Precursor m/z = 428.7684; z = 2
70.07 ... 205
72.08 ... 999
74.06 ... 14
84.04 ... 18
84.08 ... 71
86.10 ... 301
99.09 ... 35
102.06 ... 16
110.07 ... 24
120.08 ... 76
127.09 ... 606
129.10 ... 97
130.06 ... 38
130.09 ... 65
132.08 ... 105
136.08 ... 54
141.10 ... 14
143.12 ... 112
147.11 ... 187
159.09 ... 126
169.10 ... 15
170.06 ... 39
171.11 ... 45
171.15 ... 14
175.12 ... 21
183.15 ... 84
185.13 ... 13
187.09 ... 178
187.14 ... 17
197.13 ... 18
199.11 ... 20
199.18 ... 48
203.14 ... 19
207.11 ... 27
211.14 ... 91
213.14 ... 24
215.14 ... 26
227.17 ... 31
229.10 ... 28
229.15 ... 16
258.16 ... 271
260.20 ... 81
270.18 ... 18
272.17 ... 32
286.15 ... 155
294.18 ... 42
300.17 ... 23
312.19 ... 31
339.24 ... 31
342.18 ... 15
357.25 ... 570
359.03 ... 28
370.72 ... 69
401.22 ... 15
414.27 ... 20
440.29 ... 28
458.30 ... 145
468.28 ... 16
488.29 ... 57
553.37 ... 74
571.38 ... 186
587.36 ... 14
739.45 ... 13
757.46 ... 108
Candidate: VWLTPLK, 99%
Elemental formula: C43H69N9O9 | Matched intensity: 71% | Bonds covered: 6 of 6 | Neutral mass: 855.522 Da
Identified fragments: [(147.11, "y1"), (260.20, "y2"), (357.25, "y3"), (458.30, "y4"), (571.38, "y5"), (757.46, "y6"), (286.15, "b2"), (129.10, "y1-H2O"), (130.09, "y1-NH3"), (339.24, "y3-H2O"), (440.29, "y4-H2O"), (553.37, "y5-H2O"), (739.45, "y6-H2O"), (370.72, "y6-NH3++"), (258.16, "a2"), (171.11, "internal TP-CO"), (183.15, "internal PL-CO"), (187.14, "internal LT-CO"), (197.13, "internal LT-H2O"), (199.11, "internal TP"), (211.14, "internal PL"), (215.14, "internal LT"), (272.17, "internal WL-CO"), (294.18, "internal LTP-H2O"), (300.17, "internal WL"), (312.19, "internal LTP"), (401.22, "internal WLT"), (70.07, "imm P"), (72.08, "imm V"), (74.06, "imm T"), (84.08, "imm K-NH3"), (86.10, "imm L/I"), (159.09, "imm W")]

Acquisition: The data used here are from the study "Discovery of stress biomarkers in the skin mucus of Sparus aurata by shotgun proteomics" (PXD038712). Species of origin: Sparus aurata. Sample details: material: skin mucus; treatment: hypoxia. Proteins were cut into peptides with trypsin. The experiment used Q Exactive as its mass spectrometer.